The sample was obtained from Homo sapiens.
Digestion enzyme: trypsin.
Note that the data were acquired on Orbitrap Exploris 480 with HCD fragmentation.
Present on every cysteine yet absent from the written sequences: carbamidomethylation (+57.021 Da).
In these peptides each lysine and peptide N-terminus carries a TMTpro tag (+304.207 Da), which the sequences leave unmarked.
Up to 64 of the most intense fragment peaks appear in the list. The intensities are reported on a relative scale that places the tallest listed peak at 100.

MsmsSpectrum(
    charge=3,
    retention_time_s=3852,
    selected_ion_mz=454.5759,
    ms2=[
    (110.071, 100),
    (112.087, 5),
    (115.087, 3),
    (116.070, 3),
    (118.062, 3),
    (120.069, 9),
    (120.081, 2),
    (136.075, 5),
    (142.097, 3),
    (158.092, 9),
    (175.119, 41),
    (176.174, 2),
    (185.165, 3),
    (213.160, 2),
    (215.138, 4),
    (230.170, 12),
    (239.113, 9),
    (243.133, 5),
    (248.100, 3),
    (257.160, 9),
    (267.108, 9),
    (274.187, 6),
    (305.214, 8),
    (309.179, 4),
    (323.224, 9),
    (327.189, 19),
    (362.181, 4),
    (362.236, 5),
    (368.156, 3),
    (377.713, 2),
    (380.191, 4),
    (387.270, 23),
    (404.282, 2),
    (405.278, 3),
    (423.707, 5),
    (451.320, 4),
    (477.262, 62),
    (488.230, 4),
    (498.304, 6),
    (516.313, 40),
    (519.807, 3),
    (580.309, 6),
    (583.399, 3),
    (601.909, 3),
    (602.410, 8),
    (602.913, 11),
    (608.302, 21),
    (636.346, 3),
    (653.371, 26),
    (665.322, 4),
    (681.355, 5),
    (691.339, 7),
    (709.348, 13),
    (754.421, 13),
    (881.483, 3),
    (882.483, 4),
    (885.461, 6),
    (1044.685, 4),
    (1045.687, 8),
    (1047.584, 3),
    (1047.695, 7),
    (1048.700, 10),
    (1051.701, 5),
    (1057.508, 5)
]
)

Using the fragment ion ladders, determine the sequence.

The 3+ precursor at m/z 454.5759 corresponds to a neutral mass of 1360.706 Da.

y ions: C-terminus first, starting mass water plus a proton (19.018):
y1 175.119: +156.101 = R
y2 274.187: +99.068 = V
y3 387.270: +113.083 = L/I
y4 516.313: +129.043 = E
y5 653.371: +137.058 = H
y6 754.421: +101.050 = T
y7 885.461: +131.040 = M
Difference between MH+ and the last y ion: 476.25 = tentatively D + G, after taking off the terminal +304.21, order unknown

b ladder, read from the N-terminal end, beginning with a proton (1.007):
b1 362.236: +361.229 = G with the terminal +304.21
b2 477.262: +115.026 = D
b3 608.302: +131.040 = M
b4 709.348: +101.046 = T

Match = GDMTHELVR, mass (calc.) = 1360.709 Da. The mass differences alone cannot distinguish L from I.

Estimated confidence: 99%
Peak identities: 175.119 y1 | 274.187 y2 | 387.270 y3 | 516.313 y4 | 653.371 y5 | 327.189 y5++ | 754.421 y6 | 377.713 y6++ | 885.461 y7 | 362.236 b1 | 477.262 b2 | 608.302 b3 | 709.348 b4 | 423.707 b5++ | 488.230 b6++ | 158.092 y1-NH3 | 257.160 y2-NH3 | 498.304 y4-H2O | 636.346 y5-NH3 | 691.339 b4-H2O | 580.309 a3 | 681.355 a4 | 185.165 int LV-CO | 213.160 int LV | 215.138 int EL-CO | 239.113 int TH | 243.133 int EL | 267.108 int HE | 362.181 int HEL-H2O | 368.156 int THE | 380.191 int HEL | 110.071 imm. H | 112.087 imm. R-NH3 | 305.214 tag ion